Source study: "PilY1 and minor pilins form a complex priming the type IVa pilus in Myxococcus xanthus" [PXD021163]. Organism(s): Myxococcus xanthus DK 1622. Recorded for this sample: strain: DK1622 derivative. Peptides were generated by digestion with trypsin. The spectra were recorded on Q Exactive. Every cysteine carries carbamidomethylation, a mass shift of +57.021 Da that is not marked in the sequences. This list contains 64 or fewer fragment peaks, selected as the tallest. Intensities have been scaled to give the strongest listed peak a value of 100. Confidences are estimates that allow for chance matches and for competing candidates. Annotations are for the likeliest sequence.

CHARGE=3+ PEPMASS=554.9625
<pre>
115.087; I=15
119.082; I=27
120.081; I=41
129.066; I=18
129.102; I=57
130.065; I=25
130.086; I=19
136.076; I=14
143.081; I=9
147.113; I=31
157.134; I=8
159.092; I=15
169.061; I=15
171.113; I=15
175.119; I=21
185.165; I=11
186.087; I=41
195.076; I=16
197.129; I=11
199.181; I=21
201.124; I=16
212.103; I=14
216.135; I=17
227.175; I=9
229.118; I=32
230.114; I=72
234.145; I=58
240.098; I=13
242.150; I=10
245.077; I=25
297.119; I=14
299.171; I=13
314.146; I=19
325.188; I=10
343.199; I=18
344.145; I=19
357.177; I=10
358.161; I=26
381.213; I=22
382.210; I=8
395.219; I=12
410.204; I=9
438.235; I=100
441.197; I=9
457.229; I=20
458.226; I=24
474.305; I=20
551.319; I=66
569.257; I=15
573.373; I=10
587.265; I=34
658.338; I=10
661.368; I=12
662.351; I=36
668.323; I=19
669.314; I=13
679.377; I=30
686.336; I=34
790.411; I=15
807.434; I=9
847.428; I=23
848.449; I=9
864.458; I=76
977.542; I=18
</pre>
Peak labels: 120.081 imm F | 129.102 y1-H2O | 130.086 y1-NH3 | 147.113 y1 | 171.113 internal LG | 186.087 internal GQ | 201.124 internal LD-CO | 212.103 b2-H2O | 216.135 y2-H2O | 229.118 internal LD | 230.114 b2 | 234.145 y2 | 242.150 internal QL | 245.077 internal DE | 299.171 internal LGQ | 314.146 internal GQQ | 325.188 b3-H2O | 343.199 b3 | 344.145 internal DEV | 357.177 internal QLD | 358.161 internal LDE | 381.213 y3 | 395.219 y7-H2O(2+) | 438.235 y4 | 441.197 b4-NH3 | 457.229 internal LDEV | 458.226 b4 | 551.319 y5 | 569.257 b5-H2O | 587.265 b5 | 658.338 a6 | 661.368 y6-H2O | 662.351 y6-NH3 | 668.323 b6-H2O | 669.314 b6-NH3 | 679.377 y6 | 686.336 b6 | 790.411 y7-NH3 | 807.434 y7 | 847.428 y8-NH3 | 864.458 y8 | 977.542 y9
Top hit: TQLDEVLGQQIGFSK
Estimated confidence: 0.99
Modified residues: none | Precursor mass error: +1.9 ppm | Protein match: 5'-nucleotidase family protein (MXAN_2470, Q1D9I3) | Protein positions: 340-354 | Taxon: Myxococcus xanthus | Precursor neutral mass: 1661.866 Da | Order not shown by the fragments: T1-Q2